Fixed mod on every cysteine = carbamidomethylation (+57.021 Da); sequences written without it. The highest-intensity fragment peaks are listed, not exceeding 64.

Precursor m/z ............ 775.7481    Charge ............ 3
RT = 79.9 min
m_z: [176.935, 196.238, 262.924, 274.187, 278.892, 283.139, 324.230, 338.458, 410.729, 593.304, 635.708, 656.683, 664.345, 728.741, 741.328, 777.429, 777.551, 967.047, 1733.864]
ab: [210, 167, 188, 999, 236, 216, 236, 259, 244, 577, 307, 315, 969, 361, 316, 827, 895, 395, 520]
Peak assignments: y2 at 274.187; y6 at 664.345; y7 at 777.429; y5 at 593.304; y19++ at 967.047
Suggested sequence: YTQSGGVRPFGIATLIAGFDVR
Certainty: 60%
Other possibilities: another sequence or form [40%]
Observed mass: 2324.222 Da

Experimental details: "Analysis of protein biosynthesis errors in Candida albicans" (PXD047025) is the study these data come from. The specimen is from Candida albicans. Conditions of this sample: strain: T0; genotype: wild type; material: cells; medium: YPD; time: exponential phase (OD 1.0-1.5). Proteins were subjected to digestion with trypsin. Instrument for these spectra: Q Exactive.